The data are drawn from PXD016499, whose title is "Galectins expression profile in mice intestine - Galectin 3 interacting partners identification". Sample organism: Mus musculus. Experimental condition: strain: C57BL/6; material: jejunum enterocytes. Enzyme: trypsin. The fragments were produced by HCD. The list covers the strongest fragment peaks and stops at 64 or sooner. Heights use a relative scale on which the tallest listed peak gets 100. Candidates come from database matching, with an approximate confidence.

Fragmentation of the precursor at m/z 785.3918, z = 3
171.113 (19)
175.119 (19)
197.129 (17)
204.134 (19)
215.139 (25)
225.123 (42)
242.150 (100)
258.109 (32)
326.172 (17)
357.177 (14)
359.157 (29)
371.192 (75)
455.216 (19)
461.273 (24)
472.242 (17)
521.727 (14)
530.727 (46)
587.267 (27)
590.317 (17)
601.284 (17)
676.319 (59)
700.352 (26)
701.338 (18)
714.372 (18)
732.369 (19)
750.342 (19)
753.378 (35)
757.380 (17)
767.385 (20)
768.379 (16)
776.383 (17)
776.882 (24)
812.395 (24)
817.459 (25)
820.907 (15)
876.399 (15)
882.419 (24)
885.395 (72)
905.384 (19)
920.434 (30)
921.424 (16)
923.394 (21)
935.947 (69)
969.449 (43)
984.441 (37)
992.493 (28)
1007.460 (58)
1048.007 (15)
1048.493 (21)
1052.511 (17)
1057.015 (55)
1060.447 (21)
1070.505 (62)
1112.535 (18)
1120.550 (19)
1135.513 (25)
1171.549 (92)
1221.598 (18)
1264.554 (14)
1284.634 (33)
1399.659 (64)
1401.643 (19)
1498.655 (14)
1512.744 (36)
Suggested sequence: IQEITEQLDITTSEYEKEK[Carbamidomethyl] [0.30]; IQEITEQLDITTSEYEKE[Carbamidomethyl]K [0.30]; IQEITEQLDITTSEYEK[Carbamidomethyl]EK [0.15]
Positional isomers that this scan does not fully resolve.
Marked peaks (first sequence): 242.150 b2, 1171.549 y9, 371.192 b3, 935.947 y15++, 1399.659 y11, 1070.505 y8, 1057.015 y17++, 969.449 y7, 225.123 b2-NH3, 1512.744 y12, 753.378 y5, 1284.634 y10, 258.109 int. QE, 359.157 int. TEQ, 992.493 y16++, 215.139 int. IT, 461.273 y3, 882.419 y6, 812.395 y13-NH3++, 1048.493 y17-NH3++, 204.134 y1, 1112.535 y18-NH3++, 714.372 b6, 472.242 int. QEIT, 197.129 int. IT-H2O, 590.317 y4, 820.907 y13++, 1048.007 y17-H2O++, 357.177 int. QLD